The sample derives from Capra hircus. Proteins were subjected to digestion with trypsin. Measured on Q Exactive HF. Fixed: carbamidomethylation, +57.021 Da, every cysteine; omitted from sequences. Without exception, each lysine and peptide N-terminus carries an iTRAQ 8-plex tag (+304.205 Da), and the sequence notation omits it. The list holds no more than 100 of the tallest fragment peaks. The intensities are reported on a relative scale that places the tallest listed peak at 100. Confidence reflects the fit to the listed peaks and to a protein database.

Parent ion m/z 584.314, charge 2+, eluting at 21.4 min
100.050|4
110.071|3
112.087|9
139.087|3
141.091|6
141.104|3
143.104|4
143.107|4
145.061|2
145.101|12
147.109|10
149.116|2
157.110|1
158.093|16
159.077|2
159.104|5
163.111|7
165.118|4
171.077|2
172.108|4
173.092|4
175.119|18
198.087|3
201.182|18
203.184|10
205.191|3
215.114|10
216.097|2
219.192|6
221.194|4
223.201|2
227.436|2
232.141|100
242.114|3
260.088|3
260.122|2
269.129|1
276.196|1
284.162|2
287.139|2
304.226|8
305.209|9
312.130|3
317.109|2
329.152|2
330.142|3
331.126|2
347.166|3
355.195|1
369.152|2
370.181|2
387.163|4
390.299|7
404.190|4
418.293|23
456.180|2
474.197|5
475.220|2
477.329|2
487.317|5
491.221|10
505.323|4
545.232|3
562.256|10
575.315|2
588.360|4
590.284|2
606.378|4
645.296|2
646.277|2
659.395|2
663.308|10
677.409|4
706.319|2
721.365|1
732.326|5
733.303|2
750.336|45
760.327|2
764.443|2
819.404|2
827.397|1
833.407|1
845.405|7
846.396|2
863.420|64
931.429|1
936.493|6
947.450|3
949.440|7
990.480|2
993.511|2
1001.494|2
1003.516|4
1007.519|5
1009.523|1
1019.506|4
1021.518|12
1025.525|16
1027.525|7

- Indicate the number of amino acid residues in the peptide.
  9 residues in total.

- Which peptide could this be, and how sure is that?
  1. ISTASGDGR: 99%

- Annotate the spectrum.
  imm R-NH3 = 112.087 | int. SG = 145.061 | y(1)-NH3 = 158.093 | int. AS = 159.077 | int. TA = 173.092 | y(1) = 175.119 | int. ASG-H2O = 198.087 | y(2)-NH3 = 215.114 | int. ASG = 216.097 | y(2) = 232.141 | int. STA-H2O = 242.114 | int. SGD = 260.088 | int. STA = 260.122 | int. SGDG = 317.109 | y(3)-H2O = 329.152 | y(3)-NH3 = 330.142 | int. ASGD = 331.126 | y(3) = 347.166 | y(4)-NH3 = 387.163 | a(1) = 390.299 | y(4) = 404.190 | b(1) = 418.293 | y(5)-NH3 = 474.197 | a(2) = 477.329 | b(2)-H2O = 487.317 | y(5) = 491.221 | b(2) = 505.323 | y(6)-NH3 = 545.232 | y(6) = 562.256 | p-H2O²⁺ = 575.315 | b(3)-H2O = 588.360 | b(3) = 606.378 | y(7)-H2O = 645.296 | y(7)-NH3 = 646.277 | b(4)-H2O = 659.395 | y(7) = 663.308 | b(4) = 677.409 | y(8)-H2O = 732.326 | y(8)-NH3 = 733.303 | y(8) = 750.336 | b(5) = 764.443 | b(7) = 936.493 | b(8) = 993.511